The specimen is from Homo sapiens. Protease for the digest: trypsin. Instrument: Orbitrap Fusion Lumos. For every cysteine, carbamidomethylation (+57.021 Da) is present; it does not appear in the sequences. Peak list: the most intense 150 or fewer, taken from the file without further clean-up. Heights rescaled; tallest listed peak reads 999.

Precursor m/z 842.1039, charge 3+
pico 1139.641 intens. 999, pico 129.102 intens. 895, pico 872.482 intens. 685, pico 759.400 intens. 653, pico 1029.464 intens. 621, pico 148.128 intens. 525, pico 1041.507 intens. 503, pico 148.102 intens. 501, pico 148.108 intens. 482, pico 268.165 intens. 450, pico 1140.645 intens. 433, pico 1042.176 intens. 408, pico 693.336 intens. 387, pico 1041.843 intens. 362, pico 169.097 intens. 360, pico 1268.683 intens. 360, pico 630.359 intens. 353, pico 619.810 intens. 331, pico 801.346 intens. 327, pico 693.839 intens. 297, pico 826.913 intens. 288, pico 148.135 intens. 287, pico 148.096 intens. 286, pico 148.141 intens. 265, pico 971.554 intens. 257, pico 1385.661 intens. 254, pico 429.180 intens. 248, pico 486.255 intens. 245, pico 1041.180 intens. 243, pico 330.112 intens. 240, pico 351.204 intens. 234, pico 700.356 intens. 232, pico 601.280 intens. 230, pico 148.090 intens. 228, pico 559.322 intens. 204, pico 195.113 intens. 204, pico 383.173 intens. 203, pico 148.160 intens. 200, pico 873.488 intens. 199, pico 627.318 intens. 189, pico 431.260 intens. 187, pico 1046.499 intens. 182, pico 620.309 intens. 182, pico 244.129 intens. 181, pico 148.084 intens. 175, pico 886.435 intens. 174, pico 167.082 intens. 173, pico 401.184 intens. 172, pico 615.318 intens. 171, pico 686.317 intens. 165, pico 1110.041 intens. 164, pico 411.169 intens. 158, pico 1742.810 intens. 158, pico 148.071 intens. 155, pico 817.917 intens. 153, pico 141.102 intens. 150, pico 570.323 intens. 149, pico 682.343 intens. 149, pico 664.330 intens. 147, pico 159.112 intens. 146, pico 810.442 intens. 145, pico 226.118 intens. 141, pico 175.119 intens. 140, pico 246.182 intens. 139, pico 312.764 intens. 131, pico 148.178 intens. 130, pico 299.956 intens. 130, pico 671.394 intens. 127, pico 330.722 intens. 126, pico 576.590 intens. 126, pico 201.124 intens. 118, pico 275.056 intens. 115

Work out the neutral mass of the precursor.
With 1.00728 as the proton mass, (m/z − 1.00728) × 3 = 2523.290 Da.

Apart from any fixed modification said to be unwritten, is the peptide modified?
Yep: cyclisation to pyroglutamate on the N-terminus.

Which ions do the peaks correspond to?
129.102 y1-18, 141.102 internal PA-28, 159.112 y3^2, 169.097 internal PA, 244.129 internal DK, 246.182 y2, 268.165 internal PAV, 330.112 b3, 401.184 a4, 411.169 b4-18, 429.180 b4, 431.260 y4, 486.255 internal KEDL, 559.322 y5, 570.323 y11^2, 619.810 b11-18^2, 620.309 b11-18^2 isotope, 630.359 y6, 686.317 b6, 693.336 b12^2, 693.839 b12^2 isotope, 759.400 y7, 801.346 b7, 817.917 b15-18^2, 826.913 b15^2, 872.482 y8, 873.488 y8 isotope, 971.554 y9, 1029.464 b9, 1139.641 y11, 1140.645 y11 isotope, 1268.683 y12, 1385.661 b12

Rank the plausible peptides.
1. [-17.0265]-QMSVKEDLDKVEPAVIEAQNAVK (prob. 0.99)

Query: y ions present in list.
y2, y3, y4, y5, y6, y7, y8, y9, y11 and y12.

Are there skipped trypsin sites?
2 left uncut: after K5 and K10.